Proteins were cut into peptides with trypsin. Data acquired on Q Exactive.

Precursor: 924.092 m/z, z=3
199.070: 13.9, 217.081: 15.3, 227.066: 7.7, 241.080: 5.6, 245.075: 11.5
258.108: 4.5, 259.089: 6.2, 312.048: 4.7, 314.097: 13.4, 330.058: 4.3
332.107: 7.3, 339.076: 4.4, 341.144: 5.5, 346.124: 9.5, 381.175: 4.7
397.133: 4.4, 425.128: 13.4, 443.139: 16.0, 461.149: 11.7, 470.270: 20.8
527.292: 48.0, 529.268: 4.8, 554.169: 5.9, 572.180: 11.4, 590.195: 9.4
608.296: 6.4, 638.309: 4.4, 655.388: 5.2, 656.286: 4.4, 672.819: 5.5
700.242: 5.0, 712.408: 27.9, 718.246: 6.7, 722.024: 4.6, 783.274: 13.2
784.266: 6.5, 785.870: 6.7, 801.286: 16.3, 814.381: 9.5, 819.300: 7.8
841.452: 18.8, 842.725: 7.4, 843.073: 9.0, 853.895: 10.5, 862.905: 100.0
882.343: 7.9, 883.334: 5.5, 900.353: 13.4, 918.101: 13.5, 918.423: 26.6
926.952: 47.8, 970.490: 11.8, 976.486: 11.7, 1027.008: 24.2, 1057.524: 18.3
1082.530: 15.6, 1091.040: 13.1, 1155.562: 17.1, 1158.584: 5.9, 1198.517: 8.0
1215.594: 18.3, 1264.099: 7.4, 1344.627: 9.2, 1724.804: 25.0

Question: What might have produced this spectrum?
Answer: EDSEEQTVKPGPEEGTSEEGKGPPTR
Certainty: very high

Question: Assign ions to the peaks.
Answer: 470.270 y4 | 527.292 y5 | 655.388 y6 | 712.408 y7 | 841.452 y8 | 970.490 y9 | 1057.524 y10 | 529.268 y10++ | 1158.584 y11 | 1215.594 y12 | 608.296 y12++ | 1344.627 y13 | 672.819 y13++ | 785.870 y15++ | 814.381 y16++ | 1724.804 y17 | 862.905 y17++ | 926.952 y18++ | 976.486 y19++ | 1027.008 y20++ | 1091.040 y21++ | 1155.562 y22++ | 245.075 b2 | 332.107 b3 | 461.149 b4 | 590.195 b5 | 718.246 b6 | 819.300 b7 | 853.895 y17-H2O++ | 1082.530 y21-NH3++ | 227.066 b2-H2O | 314.097 b3-H2O | 443.139 b4-H2O | 572.180 b5-H2O | 700.242 b6-H2O | 801.286 b7-H2O | 900.353 b8-H2O | 217.081 a2 | 918.423 parent-NH3+++ | 258.108 internal-EQ | 346.124 internal-SEE | 381.175 internal-PGPE

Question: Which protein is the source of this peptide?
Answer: Microtubule-associated protein 1A (Map1a, P34926, Rattus norvegicus), residues 1035 to 1060; number of other genes with the same peptide: 2.